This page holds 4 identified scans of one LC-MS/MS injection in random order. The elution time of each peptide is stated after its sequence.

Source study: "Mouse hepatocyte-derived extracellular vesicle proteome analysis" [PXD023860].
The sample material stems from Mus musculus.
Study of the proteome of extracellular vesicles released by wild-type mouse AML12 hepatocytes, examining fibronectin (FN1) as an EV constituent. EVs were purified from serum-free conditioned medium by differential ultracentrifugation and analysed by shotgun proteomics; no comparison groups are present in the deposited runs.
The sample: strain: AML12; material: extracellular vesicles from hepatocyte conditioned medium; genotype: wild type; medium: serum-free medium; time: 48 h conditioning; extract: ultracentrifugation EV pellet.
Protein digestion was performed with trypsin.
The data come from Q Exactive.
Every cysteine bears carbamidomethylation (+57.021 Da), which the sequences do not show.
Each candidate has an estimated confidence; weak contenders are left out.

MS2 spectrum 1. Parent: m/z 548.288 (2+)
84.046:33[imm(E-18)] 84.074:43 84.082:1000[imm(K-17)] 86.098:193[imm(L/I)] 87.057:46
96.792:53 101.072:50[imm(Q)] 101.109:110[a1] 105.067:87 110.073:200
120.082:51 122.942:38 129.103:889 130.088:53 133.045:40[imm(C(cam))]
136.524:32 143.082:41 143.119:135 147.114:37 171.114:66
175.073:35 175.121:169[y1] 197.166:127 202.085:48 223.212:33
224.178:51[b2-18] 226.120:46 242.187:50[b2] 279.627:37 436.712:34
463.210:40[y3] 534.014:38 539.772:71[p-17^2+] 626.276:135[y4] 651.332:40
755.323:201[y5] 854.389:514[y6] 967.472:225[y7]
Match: KLVEYCQR, probability 99%
Elution time: 34.5 minutes

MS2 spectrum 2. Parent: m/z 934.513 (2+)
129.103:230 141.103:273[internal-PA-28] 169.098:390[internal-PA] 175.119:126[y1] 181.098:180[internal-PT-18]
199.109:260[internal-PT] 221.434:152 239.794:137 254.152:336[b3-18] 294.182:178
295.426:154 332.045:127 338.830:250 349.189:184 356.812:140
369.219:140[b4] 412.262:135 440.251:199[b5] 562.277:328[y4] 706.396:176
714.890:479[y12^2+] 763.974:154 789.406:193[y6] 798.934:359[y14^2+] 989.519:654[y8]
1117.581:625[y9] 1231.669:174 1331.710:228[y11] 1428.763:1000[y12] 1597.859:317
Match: ASLPAPTIQSLNLSWNR, probability 99%
Elution time: 129.4 minutes

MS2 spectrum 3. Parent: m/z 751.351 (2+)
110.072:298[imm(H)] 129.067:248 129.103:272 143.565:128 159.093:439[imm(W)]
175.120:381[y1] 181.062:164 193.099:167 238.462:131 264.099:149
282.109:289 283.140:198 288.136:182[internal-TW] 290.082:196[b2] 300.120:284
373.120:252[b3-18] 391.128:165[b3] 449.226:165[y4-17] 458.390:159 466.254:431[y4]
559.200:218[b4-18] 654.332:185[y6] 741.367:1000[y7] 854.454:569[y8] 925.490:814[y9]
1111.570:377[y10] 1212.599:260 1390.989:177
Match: ECTWAISSTPGHR, probability 99%
Elution time: 60.1 minutes

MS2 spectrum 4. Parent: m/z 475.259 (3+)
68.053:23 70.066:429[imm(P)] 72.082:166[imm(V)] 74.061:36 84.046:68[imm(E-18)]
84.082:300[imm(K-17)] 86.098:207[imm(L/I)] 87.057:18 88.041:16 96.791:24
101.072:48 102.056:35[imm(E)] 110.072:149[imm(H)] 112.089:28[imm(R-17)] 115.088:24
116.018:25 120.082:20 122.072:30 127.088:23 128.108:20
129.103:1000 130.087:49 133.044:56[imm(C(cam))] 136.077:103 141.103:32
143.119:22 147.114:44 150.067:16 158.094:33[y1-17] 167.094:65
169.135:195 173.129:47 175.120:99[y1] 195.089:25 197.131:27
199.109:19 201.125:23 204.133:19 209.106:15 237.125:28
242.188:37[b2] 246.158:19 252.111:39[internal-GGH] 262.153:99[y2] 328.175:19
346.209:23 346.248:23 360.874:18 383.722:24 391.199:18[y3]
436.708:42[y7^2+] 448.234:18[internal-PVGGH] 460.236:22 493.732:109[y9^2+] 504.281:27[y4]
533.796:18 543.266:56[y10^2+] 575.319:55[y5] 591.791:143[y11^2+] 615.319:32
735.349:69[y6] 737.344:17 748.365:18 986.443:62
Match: LKPVGGHCALESR, probability 99%
Elution time: 35.2 minutes